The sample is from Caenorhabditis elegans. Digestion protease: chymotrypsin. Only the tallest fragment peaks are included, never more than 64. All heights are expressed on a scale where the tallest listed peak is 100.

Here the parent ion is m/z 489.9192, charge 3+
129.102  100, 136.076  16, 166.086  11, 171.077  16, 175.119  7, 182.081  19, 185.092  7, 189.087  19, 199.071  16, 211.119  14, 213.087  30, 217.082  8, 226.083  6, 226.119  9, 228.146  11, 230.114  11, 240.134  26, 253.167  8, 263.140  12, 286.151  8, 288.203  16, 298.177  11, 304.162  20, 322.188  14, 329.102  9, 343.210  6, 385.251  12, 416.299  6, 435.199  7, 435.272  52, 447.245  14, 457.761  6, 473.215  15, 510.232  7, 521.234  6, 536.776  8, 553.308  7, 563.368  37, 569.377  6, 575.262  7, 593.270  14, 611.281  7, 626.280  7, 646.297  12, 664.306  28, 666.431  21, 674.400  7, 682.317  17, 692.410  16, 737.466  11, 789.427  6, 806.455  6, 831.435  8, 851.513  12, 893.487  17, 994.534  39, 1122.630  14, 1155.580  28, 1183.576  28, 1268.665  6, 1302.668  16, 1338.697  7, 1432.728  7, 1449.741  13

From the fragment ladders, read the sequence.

In neutral form, the 3+ precursor at m/z 489.9192 has a mass of 1466.736 Da.

From a start of water plus a proton (19.018), the y ions read from the C-terminal end:
y1 166.086: +147.068 = F
y2 322.188: +156.102 = R
y3 435.272: +113.084 = L/I
y4 563.368: +128.096 = K
y5 692.410: +129.042 = E
y6 806.455: +114.045 = N
y7 893.487: +87.032 = S
y8 994.534: +101.047 = T
y9 1122.630: +128.096 = K
y11 1338.697: +216.067 = a gap that could be D + T, or E + S
Delta (MH+ - last y): 129.05 = E

We read the b series from the N-terminus, starting from a proton (1.007):
b2 217.082: +216.075 = a gap that could be D + T, or E + S
b ion 1302.668: +1085.586 = residues left unassigned
From the last b ion to the whole peptide (MH+ - H2O): 147.06 = F

b 217.082 plus y 1338.697 differs from the neutral mass plus two protons by 87.03 = S
b 217.082 plus y 1122.630 differs from the neutral mass plus two protons by 129.04 = E

The spectrum is assigned to ESEKTSNEKIRF, calculated mass 1466.737 Da. The masses do not tell L from I, so that choice is not read from the ladders.

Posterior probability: 0.99
What each peak is:
166.086  y1
189.087  a2
199.071  b2-18
217.082  b2
322.188  y2
435.272  y3
447.245  y7^2
553.308  y9-17^2
563.368  y4
674.400  y5-18
692.410  y5
789.427  y6-17
806.455  y6
893.487  y7
994.534  y8
1122.630  y9
1302.668  b11
1338.697  y11